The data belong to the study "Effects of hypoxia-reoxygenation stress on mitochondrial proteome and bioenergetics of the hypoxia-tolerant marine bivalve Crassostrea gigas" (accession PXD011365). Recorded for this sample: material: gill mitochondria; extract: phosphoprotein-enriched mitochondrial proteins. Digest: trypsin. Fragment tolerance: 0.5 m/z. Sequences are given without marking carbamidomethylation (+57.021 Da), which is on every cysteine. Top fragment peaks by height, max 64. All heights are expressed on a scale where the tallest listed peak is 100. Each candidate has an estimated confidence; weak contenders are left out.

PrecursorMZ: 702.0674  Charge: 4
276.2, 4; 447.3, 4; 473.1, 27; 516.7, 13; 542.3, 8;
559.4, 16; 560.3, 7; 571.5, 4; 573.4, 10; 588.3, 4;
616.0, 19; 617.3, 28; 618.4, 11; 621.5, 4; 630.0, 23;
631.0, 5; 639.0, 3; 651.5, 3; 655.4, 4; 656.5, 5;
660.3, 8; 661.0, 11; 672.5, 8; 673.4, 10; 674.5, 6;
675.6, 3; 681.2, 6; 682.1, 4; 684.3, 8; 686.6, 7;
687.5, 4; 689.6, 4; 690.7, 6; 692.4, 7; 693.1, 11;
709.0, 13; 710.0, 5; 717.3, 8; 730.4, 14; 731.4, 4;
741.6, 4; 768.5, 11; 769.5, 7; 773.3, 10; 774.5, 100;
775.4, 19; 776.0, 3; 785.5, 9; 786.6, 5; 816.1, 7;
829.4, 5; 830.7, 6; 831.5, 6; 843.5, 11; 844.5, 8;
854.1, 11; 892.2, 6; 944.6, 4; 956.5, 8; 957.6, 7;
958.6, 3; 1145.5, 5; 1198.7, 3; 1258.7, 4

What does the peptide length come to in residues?
23 residues long.

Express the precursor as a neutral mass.
Computed: 2804.240 Da. Method: (m/z − 1.00728) × 4.

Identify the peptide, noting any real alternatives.
MDLEEVKNWIMPPDYDHSEAETR
Confidence: 99%
Also possible: none in contention

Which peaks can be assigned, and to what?
m/z 276.2: y2+
m/z 473.1: y12+++ or y8++
m/z 516.7: y13+++
m/z 573.4: b9++
m/z 588.3: y5-NH3+
m/z 630.0: b10++
m/z 660.3: y11++
m/z 692.4: y6+
m/z 709.0: y12++
m/z 717.3: b6+
m/z 730.4: y18+++
m/z 773.3: y19+++
m/z 774.5: y13++
m/z 829.4: y7+
m/z 854.1: y21+++
m/z 944.6: y8+
m/z 1145.5: b9+
m/z 1258.7: b10+

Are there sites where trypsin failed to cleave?
1; cleavage was missed after K7.